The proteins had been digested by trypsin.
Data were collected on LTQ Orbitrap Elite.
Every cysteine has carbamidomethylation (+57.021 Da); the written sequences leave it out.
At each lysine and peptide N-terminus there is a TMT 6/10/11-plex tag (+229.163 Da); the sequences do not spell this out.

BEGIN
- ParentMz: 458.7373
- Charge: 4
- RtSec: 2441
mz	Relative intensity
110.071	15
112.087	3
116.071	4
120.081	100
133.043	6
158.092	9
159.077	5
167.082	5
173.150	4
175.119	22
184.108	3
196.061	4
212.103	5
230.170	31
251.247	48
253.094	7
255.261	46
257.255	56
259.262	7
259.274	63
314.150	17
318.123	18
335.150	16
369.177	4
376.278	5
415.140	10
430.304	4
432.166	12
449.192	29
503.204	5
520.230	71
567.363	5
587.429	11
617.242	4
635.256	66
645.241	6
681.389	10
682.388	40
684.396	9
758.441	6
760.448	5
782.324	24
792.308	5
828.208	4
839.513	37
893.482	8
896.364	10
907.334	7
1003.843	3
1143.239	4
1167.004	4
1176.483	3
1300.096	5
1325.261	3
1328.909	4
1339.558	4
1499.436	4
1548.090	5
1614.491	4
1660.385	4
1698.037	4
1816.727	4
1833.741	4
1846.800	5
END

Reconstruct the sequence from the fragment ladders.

Precursor record: m/z 458.7373 | charge 4+ | neutral mass 1830.920 Da.

y ladder (C-terminus first), start = water + proton (19.018):
y1 175.119: +156.101 = R
y2 335.150: +160.031 = C(+57.02)
y3 449.192: +114.042 = N
y4 520.230: +71.038 = A
y5 635.256: +115.026 = D
y6 782.324: +147.068 = F
y7 896.364: +114.040 = N
Last y ion to whole peptide (MH+): 935.56 = a gap that this step does not resolve

b ladder, starting at 1.007 for a proton, read from the N-terminus:
b1 587.429: +586.422 = K(+229.16) with the terminal +229.16
b3 839.513: +252.084 = maybe D + H; order not shown

The complement of y 896.364 lies 97.06 from b 839.513: P

That gives K<252.084>PNFDANCR; these steps do not settle the rest.

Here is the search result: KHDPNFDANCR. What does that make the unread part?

HD accounts for the 252.084 gap (calc. 252.086).
The peptide's calculated mass is 1830.920 Da.

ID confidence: 0.99
Peak identities: 175.119 is y1, 335.150 is y2, 449.192 is y3, 520.230 is y4, 635.256 is y5, 782.324 is y6, 896.364 is y7, 587.429 is b1, 839.513 is b3, 158.092 is y1-NH3, 318.123 is y2-NH3, 432.166 is y3-NH3, 503.204 is y4-NH3, 617.242 is y5-H2O, 184.108 is int(PN-CO), 212.103 is int(PN), 253.094 is int(HD), 110.071 is immonium H, 112.087 is immonium R-NH3, 120.081 is immonium F, 133.043 is immonium C(cam), 230.170 is intact tag